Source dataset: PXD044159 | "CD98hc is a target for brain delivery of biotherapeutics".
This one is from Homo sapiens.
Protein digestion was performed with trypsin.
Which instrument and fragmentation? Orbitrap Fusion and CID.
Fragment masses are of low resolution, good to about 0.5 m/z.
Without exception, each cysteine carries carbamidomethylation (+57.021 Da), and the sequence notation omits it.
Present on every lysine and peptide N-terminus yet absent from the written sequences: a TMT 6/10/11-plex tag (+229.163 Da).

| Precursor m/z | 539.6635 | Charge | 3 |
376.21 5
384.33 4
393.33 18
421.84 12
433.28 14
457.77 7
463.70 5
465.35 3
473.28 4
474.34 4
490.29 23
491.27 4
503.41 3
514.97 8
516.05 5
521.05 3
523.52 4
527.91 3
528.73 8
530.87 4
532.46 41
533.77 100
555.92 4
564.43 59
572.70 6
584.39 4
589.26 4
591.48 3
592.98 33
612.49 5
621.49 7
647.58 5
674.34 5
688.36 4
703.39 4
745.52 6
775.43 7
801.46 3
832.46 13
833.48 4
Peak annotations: 376.21 [y1], 433.28 [y2], 490.29 [y3], 589.26 [y4], 703.39 [y5], 801.46 [b6], 514.97 [b8(2+)], 564.43 [b9(2+)], 592.98 [b10(2+)], 533.77 [precursor-H2O(3+)], 491.27 [y3 M+1]
Top hit: ASSLNVLNVGGK
ID confidence: almost certain
Other contenders: nothing close
PTMs: only the fixed ones; Theoretical neutral mass: 1615.9663 Da; Share of listed intensity explained: 56%; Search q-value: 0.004; Neutral mass: 1615.969 Da